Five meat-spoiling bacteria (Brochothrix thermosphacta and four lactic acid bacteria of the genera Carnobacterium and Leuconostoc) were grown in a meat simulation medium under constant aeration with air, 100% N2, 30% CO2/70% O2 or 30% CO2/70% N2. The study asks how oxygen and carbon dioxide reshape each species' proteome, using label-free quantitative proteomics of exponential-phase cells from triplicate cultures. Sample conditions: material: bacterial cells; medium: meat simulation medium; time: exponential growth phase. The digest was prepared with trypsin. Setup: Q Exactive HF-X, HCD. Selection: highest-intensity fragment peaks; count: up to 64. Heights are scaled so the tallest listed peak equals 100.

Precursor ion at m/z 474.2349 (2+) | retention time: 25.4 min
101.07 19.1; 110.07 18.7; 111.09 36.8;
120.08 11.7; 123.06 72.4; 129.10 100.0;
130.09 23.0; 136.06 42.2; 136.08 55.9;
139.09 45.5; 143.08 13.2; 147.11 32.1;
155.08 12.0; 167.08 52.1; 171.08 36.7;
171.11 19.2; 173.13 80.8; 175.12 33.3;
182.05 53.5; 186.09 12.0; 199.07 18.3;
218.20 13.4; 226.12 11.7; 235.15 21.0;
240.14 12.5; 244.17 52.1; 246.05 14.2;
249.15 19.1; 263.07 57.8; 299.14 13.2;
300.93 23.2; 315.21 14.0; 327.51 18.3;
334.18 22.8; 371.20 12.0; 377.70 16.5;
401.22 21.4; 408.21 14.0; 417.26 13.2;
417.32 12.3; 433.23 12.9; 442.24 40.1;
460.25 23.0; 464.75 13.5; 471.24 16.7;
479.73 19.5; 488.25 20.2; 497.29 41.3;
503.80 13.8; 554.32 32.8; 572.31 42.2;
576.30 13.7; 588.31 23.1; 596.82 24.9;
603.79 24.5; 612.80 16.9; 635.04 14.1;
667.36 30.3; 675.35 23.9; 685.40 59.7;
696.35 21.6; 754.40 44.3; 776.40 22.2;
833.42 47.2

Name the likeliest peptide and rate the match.
DM[Oxidation]IEQAPK (0.99)

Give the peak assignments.
101.07 → imm(Q)
129.10 → y1-18
130.09 → y1-17
147.11 → y1
199.07 → b2-64
244.17 → y2
263.07 → b2
315.21 → y3
408.21 → y7-17(2+)
442.24 → p-64(2+)
572.31 → y5
685.40 → y6

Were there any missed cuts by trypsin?
No.